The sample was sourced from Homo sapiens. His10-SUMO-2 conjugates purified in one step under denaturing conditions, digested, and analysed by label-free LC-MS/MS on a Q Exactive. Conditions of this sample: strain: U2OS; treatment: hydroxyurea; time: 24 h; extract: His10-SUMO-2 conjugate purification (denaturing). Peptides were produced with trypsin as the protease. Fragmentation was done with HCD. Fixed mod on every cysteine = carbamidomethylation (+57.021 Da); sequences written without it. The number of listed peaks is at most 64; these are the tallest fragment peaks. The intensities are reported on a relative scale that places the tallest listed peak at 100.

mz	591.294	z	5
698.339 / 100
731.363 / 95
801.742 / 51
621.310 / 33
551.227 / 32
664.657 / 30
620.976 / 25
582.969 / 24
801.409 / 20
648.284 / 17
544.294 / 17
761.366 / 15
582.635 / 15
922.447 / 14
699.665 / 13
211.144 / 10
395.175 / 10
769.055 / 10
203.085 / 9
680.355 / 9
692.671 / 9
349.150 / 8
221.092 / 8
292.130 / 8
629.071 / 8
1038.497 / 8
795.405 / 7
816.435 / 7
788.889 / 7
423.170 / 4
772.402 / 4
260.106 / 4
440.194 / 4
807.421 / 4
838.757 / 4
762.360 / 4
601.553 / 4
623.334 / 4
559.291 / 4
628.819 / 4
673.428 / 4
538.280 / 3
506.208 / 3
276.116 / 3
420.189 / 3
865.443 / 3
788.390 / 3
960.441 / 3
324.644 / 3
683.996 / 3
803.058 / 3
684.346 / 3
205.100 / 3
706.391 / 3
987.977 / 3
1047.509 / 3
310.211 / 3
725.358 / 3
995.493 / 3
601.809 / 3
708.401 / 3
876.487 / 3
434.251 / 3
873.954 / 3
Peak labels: 544.29 -> y13(3+), 582.64 -> y14(3+) +D, 620.98 -> y15(3+) +D, 664.66 -> y16(3+) +M, 698.34 -> y17(3+) +T, 731.36 -> y18(3+) +V, 769.06 -> y19(3+) +L, 801.41 -> y20(3+) +P, 203.09 -> b2 +AM, 260.11 -> b3 +G, 423.17 -> b4 +Y, 551.23 -> b5 +Q, 648.28 -> b6 +P, 761.37 -> b7 +L, 807.42 -> y13-NH3(2+), 922.45 -> y15-NH3(2+), 987.98 -> y16-NH3(2+), 1038.50 -> y17-NH3(2+), 395.18 -> a4, 211.14 -> int. PL, 221.09 -> int. GY, 292.13 -> int. YQ, 310.21 -> int. PLV, 349.15 -> int. GYQ, 582.97 -> y14(3+) iso1, 621.31 -> y15(3+) iso1, 801.74 -> y20(3+) iso1
Top hit: AMGYQPLVTMDDAMERTVQSFRHLR
Chance of being right: 0.90
Mods: none
Theoretical neutral mass: 2951.4204 Da
Intensity explained: 79%
From protein: Sterol-4-alpha-carboxylate 3-dehydrogenase, decarboxylating (NSDHL, Q15738)
Taxon: Homo sapiens
Precursor neutral mass: 2951.434 Da